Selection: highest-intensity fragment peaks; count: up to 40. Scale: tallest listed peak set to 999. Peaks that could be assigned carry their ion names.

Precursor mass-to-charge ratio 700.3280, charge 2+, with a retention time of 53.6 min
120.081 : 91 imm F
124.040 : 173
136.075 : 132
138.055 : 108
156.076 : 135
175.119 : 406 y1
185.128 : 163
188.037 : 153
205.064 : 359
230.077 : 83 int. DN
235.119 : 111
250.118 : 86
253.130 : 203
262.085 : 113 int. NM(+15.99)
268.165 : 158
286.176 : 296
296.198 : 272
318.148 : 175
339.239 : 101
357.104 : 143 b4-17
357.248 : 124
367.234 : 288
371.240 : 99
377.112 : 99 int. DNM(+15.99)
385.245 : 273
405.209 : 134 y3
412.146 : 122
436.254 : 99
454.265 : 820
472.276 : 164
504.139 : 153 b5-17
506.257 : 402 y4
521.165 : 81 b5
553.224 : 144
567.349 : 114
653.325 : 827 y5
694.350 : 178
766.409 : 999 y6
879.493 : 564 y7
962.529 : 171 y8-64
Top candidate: GSDNM(+15.99)ILFTTER (prob. 0.99)
Molecular formula: C58H94N16O22S | Monoisotopic mass: 1398.6449 Da | Error: -2.5 ppm | Share of listed intensity explained: 46% | Backbone bonds with an ion: 6 of 11 | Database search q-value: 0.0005 | From protein: Bifunctional aspartate kinase/homoserine dehydrogenase I (GCM10007049_22320, A0A918UQS6) | Protein positions: 770-781 | Stretches of unproven order: G1-M5, T10-E11

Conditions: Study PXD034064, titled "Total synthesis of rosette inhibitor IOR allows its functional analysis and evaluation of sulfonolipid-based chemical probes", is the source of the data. Enzyme: trypsin.